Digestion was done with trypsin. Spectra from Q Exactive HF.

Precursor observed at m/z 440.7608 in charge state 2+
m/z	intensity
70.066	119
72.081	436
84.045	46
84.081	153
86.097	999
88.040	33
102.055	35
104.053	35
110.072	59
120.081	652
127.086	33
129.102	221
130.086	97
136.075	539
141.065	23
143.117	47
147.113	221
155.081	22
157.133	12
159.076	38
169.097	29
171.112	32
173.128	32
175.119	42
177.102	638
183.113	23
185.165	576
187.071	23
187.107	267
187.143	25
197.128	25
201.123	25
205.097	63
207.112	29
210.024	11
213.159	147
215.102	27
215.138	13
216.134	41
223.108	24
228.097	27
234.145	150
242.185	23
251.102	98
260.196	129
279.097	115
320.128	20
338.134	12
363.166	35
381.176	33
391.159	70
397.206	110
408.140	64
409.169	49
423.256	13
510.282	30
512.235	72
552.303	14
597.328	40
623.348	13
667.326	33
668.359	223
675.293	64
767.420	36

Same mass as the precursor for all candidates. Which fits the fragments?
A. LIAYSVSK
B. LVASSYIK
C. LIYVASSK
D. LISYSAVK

It's B: LVASSYIK.

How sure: 0.99
Peak identities: 72.081 is imm. V, 84.081 is imm. K-17, 86.097 is imm. L/I, 129.102 is y1-18, 130.086 is y1-17, 136.075 is imm. Y, 141.065 is internal AS-18, 143.117 is internal VA-28, 147.113 is y1, 159.076 is internal AS, 171.112 is internal VA, 185.165 is a2, 213.159 is b2, 223.108 is internal SY-28, 242.185 is y2-18, 251.102 is internal SY, 260.196 is y2, 338.134 is internal SSY, 409.169 is internal ASSY, 423.256 is y3, 510.282 is y4, 597.328 is y5, 668.359 is y6, 767.420 is y7